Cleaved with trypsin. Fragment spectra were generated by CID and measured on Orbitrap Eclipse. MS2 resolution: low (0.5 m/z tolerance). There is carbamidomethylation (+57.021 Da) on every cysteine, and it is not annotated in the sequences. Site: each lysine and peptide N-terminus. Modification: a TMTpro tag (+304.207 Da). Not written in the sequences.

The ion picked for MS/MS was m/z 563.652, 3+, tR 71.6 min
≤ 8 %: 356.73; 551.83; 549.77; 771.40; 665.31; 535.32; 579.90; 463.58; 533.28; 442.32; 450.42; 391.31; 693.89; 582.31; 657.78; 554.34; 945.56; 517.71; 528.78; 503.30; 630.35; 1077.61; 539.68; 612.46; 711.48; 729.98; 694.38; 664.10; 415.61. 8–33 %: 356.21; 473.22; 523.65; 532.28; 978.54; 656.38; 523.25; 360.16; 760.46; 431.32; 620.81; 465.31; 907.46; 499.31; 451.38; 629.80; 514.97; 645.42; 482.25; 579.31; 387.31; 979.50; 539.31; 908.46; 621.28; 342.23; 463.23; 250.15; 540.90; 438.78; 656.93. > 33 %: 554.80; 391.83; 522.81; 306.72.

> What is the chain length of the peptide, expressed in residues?
The peptide has 14 residues.

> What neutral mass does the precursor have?
Using (m/z − 1.00728) × 3, the mass is 1687.934 Da.

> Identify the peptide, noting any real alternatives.
1. GHLVAFDLTAGAGR: 0.99

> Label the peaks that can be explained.
y4 at 360.16, y5 +A at 431.32, y6 +T at 532.28, y7 +L at 645.42, y8 +D at 760.46, y9 +F at 907.46, y10 +A at 978.54, y11 +V at 1077.61, y11++ at 539.31, b2 +GH at 499.31, b2++ at 250.15, b3 +L at 612.46, b3++ at 306.72, b4 +V at 711.48, b4++ at 356.21, b5++ +A at 391.83, b6++ +F at 465.31, b7++ +D at 522.81, b8++ +L at 579.31, b9++ +T at 629.80, b10++ +A at 665.31, b11++ +G at 693.89, y4-H2O at 342.23, y6 M+1 at 533.28, y9 M+1 at 908.46, y10 M+1 at 979.50

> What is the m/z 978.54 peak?
m/z 978.54 is y10: the last 10 residues (AFDLTAGAGR), charge 1+.